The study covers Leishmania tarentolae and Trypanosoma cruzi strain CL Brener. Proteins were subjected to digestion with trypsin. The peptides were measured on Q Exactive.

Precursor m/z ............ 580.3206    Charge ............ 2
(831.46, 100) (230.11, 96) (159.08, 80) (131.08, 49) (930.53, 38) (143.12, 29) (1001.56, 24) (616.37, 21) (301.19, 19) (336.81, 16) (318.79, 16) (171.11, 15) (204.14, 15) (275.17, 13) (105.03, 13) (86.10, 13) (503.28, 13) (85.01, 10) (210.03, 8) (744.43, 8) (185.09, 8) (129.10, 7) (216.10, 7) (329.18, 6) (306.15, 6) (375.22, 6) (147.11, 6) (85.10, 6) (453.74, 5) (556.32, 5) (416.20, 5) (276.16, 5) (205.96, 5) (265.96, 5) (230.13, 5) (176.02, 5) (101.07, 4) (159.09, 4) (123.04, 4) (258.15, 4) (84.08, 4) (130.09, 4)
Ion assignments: 147.11 -> y1, 276.16 -> y2, 375.22 -> y3, 503.28 -> y4, 616.37 -> y5, 744.43 -> y6, 831.46 -> y7, 930.53 -> y8, 1001.56 -> y9, 159.08 -> b2, 230.11 -> b3, 329.18 -> b4, 129.10 -> y1-H2O, 130.09 -> y1-NH3, 258.15 -> y2-H2O, 131.08 -> a2, 301.19 -> a4, 143.12 -> internal AV-CO, 171.11 -> internal AV, 216.10 -> internal SQ, 84.08 -> imm. K-NH3, 86.10 -> imm. L/I, 101.07 -> imm. Q
Putative peptide: SAAVSQLQVEK
Conf.: near certain
Other contenders: none close
Chemical formula: C49H86N14O18
Matched intensity: 79%
Backbone bonds with an ion: 9 of 10
Organism: Trypanosoma cruzi
Precursor neutral mass: 1158.627 Da